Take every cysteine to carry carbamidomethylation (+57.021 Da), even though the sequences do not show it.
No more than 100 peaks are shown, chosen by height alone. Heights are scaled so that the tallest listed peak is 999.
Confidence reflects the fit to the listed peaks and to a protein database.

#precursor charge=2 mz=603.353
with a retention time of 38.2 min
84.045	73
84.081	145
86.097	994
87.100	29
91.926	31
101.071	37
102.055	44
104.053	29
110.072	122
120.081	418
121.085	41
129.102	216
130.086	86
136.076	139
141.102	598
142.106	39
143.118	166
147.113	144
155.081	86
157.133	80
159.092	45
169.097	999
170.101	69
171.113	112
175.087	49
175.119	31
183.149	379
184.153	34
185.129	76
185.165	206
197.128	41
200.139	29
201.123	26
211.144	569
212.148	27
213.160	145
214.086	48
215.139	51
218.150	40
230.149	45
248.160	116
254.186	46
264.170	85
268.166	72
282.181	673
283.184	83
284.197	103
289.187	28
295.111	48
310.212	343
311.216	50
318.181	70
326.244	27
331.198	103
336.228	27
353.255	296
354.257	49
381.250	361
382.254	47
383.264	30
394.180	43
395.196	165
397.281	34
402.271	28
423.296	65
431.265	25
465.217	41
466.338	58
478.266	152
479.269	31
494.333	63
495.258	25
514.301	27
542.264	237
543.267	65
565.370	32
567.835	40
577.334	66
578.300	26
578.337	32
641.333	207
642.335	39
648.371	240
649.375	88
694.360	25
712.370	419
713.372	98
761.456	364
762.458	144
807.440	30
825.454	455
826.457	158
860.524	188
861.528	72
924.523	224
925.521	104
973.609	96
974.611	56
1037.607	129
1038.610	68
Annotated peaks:
169.097	b2
86.097	imm. L/I
282.181	b3
141.102	a2
211.144	internal PL
825.454	y7
712.370	y6
120.081	imm. F
183.149	internal PL-28
761.456	y7-64
381.250	b4
310.212	internal PLV
353.255	a4
648.371	y6-64
542.264	y4
924.523	y8
129.102	y1-18
641.333	y5
185.165	internal LV-28
860.524	y8-64
143.118	internal AV-28
395.196	y3
826.457	y7 iso1
478.266	y4-64
84.081	imm. K-17
213.160	internal LV
762.458	y7-64 iso1
147.113	y1
1037.607	y9
248.160	y2
171.113	internal AV
925.521	y8 iso1
284.197	internal VIA
331.198	y3-64
713.372	y6 iso1
973.609	y9-64
649.375	y6-64 iso1
130.086	y1-17
264.170	b3-18
283.184	b3 iso1
157.133	internal IA-28
185.129	internal IA
861.528	y8-64 iso1
318.181	internal AVF
170.101	b2 iso1
1038.610	y9 iso1
577.334	y5-64
543.267	y4 iso1
423.296	internal PLVI
494.333	b5
466.338	a5
974.611	y9-64 iso1
311.216	internal PLV iso1
354.257	a4 iso1
295.111	internal FM(+15.99)
382.254	b4 iso1
254.186	a3
230.149	y2-18
394.180	internal VFM(+15.99)
121.085	imm. F iso1
465.217	internal AVFM(+15.99)
567.835	y10^2
142.106	a2 iso1
642.335	y5 iso1
397.281	internal LVIA
184.153	internal PL-28 iso1
565.370	b6
578.337	y5-64 iso1
479.269	y4-64 iso1
383.264	internal VIAV
807.440	y7-18
87.100	imm. L/I iso1
104.053	imm. M
326.244	internal LVI
212.148	internal PL iso1
694.360	y6-18
431.265	internal IAVF
Rank 1: APLVIAVFM(+15.99)TK
Estimated probability: 99%
PTMs: oxidation on M9
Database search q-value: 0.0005
Protein's organism: Acetivibrio thermocellus
Observed mass: 1204.691 Da
Order not fixed by the main ion series: none

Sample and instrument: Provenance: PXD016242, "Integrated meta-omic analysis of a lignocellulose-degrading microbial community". Experimental condition: organism: SEM1b microbial consortium (Ruminiclostridium thermocellum, Coprothermobacter proteolyticus, Methanothermobacter thermautotrophicus and others); material: cells from culture; medium: spruce cellulose medium; time: 13 h. Protease: trypsin. Acquisition: HCD on Q Exactive.